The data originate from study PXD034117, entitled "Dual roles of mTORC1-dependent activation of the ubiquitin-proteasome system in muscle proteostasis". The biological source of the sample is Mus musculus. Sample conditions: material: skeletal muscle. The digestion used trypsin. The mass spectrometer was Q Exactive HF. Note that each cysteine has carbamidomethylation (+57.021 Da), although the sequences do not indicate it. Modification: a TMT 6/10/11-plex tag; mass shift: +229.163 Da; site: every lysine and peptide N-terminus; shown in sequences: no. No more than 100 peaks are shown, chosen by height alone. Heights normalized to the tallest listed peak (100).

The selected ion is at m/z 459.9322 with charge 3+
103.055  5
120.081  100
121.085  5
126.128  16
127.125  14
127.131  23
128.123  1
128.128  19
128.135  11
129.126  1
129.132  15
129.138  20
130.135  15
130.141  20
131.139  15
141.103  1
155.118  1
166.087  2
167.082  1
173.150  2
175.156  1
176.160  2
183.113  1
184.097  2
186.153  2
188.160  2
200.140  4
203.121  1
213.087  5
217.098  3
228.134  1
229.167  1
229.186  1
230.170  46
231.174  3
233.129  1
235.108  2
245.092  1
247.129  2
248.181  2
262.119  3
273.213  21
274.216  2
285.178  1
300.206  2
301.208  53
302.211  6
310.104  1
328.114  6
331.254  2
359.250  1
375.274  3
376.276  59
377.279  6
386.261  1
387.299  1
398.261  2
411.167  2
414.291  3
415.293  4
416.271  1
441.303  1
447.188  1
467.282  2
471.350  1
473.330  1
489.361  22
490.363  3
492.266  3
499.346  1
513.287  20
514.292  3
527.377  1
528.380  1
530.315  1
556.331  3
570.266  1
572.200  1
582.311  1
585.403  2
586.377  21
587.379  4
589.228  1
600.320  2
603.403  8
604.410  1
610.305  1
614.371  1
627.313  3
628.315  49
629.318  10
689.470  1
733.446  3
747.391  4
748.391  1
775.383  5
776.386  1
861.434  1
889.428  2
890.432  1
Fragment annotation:
120.081: immonium F
376.276: y1
301.208: b1
628.315: b4
230.170: whole tag
127.131: reporter
489.361: y2
586.377: y3-NH3
273.213: a1
129.138: reporter
130.141: reporter
513.287: b3
128.128: reporter
126.128: reporter
130.135: reporter
129.132: reporter
131.139: reporter
127.125: reporter
128.135: reporter
629.318: b4 isotope
603.403: y3
328.114: internal-PN[Deamidated]D
377.279: y1 isotope
302.211: b1 isotope
121.085: immonium F isotope
213.087: internal-PN[Deamidated]
775.383: b5
747.391: a5
200.140: internal-NL-CO
587.379: y3-NH3 isotope
490.363: y2 isotope
262.119: internal-FN
733.446: y4-NH3
231.174: whole tag isotope
514.292: b3 isotope
889.428: b6
600.320: a4
274.216: a1 isotope
398.261: b2
610.305: b4-H2O
589.228: internal-PN[Deamidated]DFN
890.432: b6 isotope
359.250: y1-NH3
748.391: a5 isotope
128.123: reporter
471.350: y2-H2O
129.126: reporter
604.410: y3 isotope
776.386: b5 isotope
228.134: internal-NL
861.434: a6
Proposed sequence: APN[Deamidated]DFNLK
Posterior probability: 99%
Chemical formula: C57[13C]8H102N12[15N]2O18 | Error: +3.1 ppm | Explained intensity: 89% | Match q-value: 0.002 | Observed mass: 1376.775 Da